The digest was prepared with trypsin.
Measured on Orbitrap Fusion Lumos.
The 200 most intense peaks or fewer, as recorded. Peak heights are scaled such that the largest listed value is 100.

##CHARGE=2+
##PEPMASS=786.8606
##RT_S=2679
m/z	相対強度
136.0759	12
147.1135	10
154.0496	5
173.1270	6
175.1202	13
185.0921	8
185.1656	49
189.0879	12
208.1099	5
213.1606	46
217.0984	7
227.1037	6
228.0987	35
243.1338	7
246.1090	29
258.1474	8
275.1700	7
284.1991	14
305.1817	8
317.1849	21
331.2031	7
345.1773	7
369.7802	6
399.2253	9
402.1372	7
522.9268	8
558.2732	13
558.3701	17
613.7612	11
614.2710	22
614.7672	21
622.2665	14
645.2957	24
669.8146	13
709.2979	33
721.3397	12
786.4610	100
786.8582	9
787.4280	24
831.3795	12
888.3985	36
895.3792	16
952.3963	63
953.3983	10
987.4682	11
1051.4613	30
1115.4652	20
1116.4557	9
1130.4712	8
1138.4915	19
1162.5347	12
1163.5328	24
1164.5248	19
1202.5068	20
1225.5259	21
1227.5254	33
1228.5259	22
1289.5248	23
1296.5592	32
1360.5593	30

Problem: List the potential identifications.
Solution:
  LVASSYGWSGNM(ox)ER, 0.99

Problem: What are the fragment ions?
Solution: 136.08 immonium Y; 175.12 y1; 185.17 a2; 213.16 b2; 228.10 int. ASS-H2O; 246.11 int. ASS; 258.15 int. VAS; 284.20 b3; 345.18 int. VASS; 622.27 y5; 645.30 y6-CH4SO; 709.30 y6; 831.38 y7-CH4SO; 888.40 y8-CH4SO; 895.38 y7; 952.40 y8; 953.40 y8+i; 1051.46 y9-CH4SO; 1115.47 y9; 1138.49 y10-CH4SO; 1202.51 y10; 1225.53 y11-CH4SO; 1289.52 y11; 1360.56 y12

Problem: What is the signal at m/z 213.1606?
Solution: The ion b2 gives the peak at m/z 213.1606; it corresponds to the first 2 residues (LV), charge 1+.

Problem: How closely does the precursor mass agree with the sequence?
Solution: Calculation gives m/z 786.8592, hence an error of +1.8 ppm.

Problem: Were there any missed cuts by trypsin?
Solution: No site was missed.